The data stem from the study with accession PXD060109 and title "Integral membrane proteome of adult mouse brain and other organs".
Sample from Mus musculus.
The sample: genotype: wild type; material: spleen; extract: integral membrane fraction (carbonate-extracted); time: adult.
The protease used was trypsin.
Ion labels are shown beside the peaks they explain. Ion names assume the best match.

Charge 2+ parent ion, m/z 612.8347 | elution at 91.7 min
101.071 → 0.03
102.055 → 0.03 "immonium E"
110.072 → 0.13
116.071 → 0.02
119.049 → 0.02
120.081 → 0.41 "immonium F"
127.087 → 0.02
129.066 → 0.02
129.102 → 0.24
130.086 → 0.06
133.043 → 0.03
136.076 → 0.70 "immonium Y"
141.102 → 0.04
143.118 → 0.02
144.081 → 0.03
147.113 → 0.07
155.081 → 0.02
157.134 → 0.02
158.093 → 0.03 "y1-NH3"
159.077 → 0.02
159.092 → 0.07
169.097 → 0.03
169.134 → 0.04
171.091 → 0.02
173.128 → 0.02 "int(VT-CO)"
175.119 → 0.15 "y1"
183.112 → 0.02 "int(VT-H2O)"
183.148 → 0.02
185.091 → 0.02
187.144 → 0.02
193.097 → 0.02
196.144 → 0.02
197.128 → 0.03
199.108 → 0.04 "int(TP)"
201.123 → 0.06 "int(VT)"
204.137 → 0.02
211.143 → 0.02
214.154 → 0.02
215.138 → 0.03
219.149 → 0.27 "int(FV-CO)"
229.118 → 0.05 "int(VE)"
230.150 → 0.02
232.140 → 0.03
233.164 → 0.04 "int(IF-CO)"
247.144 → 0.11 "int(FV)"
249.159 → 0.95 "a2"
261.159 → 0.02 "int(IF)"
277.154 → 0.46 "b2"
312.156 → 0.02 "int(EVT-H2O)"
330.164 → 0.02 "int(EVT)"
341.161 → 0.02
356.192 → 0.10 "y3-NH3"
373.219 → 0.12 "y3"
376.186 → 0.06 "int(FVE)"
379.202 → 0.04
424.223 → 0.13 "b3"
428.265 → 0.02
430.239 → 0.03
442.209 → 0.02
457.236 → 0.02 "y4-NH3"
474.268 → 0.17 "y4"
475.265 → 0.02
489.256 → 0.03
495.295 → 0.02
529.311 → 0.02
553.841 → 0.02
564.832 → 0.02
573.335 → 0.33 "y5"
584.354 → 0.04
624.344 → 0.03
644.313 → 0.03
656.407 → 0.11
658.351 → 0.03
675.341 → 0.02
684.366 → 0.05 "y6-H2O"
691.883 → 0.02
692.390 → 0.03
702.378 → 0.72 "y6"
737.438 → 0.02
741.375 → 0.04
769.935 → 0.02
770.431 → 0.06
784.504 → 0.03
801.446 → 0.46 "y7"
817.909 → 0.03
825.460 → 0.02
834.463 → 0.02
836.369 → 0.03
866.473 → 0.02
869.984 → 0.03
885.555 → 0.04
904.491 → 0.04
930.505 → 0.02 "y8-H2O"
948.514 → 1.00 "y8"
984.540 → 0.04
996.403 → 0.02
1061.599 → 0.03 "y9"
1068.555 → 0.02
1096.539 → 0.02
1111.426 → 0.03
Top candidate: YIFVEVTPTR
Assignment confidence: 99%
Calculated monoisotopic mass: 1223.6550 Da
Precursor error: -0.1 ppm
Protein match: Mitochondrial import inner membrane translocase subunit Tim21 (Timm21, Q8CCM6)
Observed mass: 1223.655 Da